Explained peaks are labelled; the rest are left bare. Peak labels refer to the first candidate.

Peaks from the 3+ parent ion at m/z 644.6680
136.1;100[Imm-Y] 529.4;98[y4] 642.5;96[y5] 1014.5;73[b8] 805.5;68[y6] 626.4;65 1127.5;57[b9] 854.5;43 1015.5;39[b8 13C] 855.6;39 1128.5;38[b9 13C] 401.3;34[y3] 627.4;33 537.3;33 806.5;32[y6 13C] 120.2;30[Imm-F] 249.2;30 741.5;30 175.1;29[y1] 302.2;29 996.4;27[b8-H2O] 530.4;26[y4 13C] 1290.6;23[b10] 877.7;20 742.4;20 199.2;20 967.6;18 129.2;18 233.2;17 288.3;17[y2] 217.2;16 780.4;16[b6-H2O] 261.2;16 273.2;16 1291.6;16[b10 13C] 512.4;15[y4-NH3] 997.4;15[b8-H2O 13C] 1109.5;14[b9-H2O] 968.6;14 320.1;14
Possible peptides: {"EYDRSFTDLYIQIIR": "99%"}
Formula: C88H134N22O27
Calculated mass: 1930.9789 Da
Precursor mass error: +1.7 ppm
Matched intensity: 64%
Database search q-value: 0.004
Source protein: Atypical kinase COQ8A, mitochondrial (COQ8A, Q8NI60)
Position in protein: 513-527
Protein's organism: Homo sapiens
Neutral mass: 1930.982 Da

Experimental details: Sample from Homo sapiens. Proteins were proteolysed with trypsin. MS instrument: Orbitrap Fusion | fragmentation: HCD. Fragment tolerance: 0.5 m/z.